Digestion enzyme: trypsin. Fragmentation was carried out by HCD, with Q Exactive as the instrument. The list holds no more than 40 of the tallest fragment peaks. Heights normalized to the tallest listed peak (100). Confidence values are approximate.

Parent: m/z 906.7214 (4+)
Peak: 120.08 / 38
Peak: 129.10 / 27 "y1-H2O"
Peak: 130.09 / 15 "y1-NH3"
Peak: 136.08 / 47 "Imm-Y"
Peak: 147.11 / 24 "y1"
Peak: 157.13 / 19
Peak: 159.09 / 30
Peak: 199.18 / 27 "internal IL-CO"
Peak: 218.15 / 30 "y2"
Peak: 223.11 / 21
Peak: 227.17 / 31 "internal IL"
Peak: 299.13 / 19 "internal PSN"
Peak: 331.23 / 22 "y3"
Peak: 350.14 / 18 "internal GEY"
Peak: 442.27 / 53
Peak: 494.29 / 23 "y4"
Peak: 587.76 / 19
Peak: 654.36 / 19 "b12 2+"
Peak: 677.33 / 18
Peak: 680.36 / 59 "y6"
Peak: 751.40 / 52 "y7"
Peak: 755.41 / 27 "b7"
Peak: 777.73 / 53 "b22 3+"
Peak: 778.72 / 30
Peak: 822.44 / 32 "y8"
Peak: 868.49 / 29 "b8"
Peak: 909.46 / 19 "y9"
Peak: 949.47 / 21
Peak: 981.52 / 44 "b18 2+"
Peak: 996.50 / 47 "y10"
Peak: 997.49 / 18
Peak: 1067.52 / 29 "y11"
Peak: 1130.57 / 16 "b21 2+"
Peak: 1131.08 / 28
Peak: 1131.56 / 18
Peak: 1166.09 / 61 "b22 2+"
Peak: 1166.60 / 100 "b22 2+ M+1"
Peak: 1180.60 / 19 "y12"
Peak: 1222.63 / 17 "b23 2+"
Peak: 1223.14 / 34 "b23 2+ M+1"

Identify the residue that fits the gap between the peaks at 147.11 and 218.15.
The difference is 71.04, which corresponds to alanine (A), residue mass 71.04.

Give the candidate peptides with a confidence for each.
1. GM[Oxidation]RPLAILPDNITTDHLSPSNAILASSAAGEYLAK (99%)